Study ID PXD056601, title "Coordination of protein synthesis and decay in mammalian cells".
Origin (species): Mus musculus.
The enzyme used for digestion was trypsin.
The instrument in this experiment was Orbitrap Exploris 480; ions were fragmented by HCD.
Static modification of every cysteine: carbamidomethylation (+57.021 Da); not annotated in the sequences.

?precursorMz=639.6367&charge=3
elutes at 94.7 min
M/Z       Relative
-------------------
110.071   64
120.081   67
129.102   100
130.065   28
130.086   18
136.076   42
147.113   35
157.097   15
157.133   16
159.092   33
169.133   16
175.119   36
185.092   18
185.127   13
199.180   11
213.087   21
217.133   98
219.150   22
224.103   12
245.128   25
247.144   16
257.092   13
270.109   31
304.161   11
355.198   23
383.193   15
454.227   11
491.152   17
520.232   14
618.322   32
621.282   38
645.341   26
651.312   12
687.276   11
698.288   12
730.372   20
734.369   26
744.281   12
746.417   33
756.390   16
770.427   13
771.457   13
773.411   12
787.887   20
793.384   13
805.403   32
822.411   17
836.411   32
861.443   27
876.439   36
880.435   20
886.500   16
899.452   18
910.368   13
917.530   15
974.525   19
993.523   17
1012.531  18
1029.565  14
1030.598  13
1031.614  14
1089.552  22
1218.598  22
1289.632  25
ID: CSNEPVGPSIAALTSEER
Assignment confidence: confident
Mods: only the fixed ones | Molecular formula: C78H129N23O31S | Mass error: -3.3 ppm | Intensity explained: 15% | Cleavages seen: 9 of 17 | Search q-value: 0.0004 | From protein: Peroxisomal carnitine O-octanoyltransferase (Crot, Q9DC50) | Residues: 228-245 | Species: Mus musculus | Order taken from the database: C1-E4, P5-V6, G7-I10, S15-E16
Ion assignments: 175.119: y1+, 304.161: y2+, 491.152: b4+, 520.232: y4+, 621.282: y5+, 687.276: b6+, 734.369: y6+, 805.403: y7+, 876.439: y8+, 910.368: b9-H2O+